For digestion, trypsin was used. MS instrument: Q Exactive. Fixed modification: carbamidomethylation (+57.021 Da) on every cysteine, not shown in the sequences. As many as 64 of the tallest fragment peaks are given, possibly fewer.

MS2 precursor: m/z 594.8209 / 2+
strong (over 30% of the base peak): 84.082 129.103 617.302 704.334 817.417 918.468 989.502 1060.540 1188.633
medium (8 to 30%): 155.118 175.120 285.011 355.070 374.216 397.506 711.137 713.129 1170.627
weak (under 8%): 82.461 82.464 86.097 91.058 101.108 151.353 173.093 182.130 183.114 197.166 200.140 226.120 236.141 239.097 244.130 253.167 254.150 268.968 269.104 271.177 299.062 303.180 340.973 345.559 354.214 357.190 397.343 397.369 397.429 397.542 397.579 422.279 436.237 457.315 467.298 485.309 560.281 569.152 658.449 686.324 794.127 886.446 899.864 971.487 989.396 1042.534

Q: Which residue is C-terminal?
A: Arginine (R).

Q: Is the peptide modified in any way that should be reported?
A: No modifications to list.

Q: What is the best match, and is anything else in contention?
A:
1. KAATLSGGEAQR, 99%

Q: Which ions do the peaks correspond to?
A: imm. K-NH3 = 84.08; imm. L/I = 86.10; a1 = 101.11; internal AT = 173.09; y1 = 175.12; b2-H2O = 182.13; b2-NH3 = 183.11; b2 = 200.14; internal AAT-H2O = 226.12; internal AAT = 244.13; b3-H2O = 253.17; b3-NH3 = 254.15; b3 = 271.18; y2 = 303.18; b4-H2O = 354.21; y3-NH3 = 357.19; y3 = 374.22; a5 = 457.32; b5-H2O = 467.30; b5 = 485.31; y5 = 560.28; y6 = 617.30; y7-H2O = 686.32; y7 = 704.33; y8 = 817.42; y9 = 918.47; y10-H2O = 971.49; y10 = 989.50; y11-H2O = 1042.53; y11 = 1060.54; prec = 1188.63

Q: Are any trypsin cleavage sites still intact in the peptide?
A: 1, on the C-terminal side of K1.

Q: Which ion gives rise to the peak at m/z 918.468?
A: What appears at m/z 918.468 is y9, namely the last 9 residues (TLSGGEAQR), charge 1+.

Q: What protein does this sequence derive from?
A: UvrABC system protein A (uvrA, A0A0B7GW84, Treponema phagedenis), residues 498 to 509; the same sequence is also encoded elsewhere (other genes: 1).